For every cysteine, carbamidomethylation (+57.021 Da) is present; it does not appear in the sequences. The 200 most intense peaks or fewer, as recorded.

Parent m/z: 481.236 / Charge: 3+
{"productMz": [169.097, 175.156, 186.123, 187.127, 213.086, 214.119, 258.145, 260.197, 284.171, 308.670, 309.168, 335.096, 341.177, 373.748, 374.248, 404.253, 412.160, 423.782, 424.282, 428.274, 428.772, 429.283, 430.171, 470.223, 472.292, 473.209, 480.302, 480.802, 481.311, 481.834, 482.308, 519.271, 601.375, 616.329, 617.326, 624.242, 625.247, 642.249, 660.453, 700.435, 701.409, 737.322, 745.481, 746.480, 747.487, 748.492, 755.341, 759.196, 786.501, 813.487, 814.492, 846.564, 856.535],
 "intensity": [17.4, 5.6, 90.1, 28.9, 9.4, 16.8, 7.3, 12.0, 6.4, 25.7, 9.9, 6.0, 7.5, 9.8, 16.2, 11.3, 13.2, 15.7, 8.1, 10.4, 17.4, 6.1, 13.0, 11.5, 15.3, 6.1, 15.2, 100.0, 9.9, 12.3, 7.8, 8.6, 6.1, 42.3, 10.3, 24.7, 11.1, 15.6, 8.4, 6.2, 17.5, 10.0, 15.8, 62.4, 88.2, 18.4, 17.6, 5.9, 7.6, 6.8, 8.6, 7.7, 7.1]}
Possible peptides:
1) EYHPDIAPDKEK (confidence 99%)
Modifications: none
Chemical formula: C64H96N16O22
Matched intensity: 22%
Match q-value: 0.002
Residues whose order the peaks leave open: E1-H3, P4-D5, K10-K12
Identified fragments: 258.145 y2-H2O+; 308.670 y5++; 404.253 y3+; 412.160 b3-H2O+; 430.171 b3+; 470.223 int PDKE; 519.271 y4+; 616.329 y5+; 624.242 b5-H2O+; 625.247 b5-H2O+ isotope; 642.249 b5+; 737.322 b6-H2O+; 755.341 b6+

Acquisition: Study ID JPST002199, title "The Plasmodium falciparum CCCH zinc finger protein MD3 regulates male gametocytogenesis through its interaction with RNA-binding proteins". The peptides come from proteins digested with trypsin. Method used for fragmentation: HCD.